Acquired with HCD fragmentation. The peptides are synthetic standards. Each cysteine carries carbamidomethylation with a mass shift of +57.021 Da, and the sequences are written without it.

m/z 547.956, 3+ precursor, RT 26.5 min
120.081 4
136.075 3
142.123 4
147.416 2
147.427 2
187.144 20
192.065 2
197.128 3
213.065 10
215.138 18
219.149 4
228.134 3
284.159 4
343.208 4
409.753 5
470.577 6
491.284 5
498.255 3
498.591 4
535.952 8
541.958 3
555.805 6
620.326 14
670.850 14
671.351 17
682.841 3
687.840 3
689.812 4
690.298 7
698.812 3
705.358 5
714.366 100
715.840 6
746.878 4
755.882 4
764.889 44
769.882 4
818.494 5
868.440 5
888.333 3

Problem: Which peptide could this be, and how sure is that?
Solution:
1. ITSTEEYPHLKPAR: 0.99

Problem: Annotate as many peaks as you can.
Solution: immonium Y (136.075), a2 (187.144), b2-H2O (197.128), b2 (215.138), b3-H2O (284.159), y3 (343.208), y7++ (409.753), y8++ (491.284), precursor-H2O+++ (541.958), y9++ (555.805), y10++ (620.326), y11++ (670.850), y11++ M+1 (671.351), y12-H2O++ (705.358), y12++ (714.366), y13-H2O++ (755.882), y13++ (764.889), y7 (818.494)

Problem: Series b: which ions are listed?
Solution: b2.

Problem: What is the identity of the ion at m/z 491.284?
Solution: m/z 491.284 is due to y8++, that is, the last 8 residues (YPHLKPAR), charge 2+.

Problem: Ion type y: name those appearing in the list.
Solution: y3, y7, y8, y9, y10, y11, y12 and y13.

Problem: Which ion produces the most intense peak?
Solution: Identity of m/z 714.366: y12++ - the last 12 residues (STEEYPHLKPAR), charge 2+.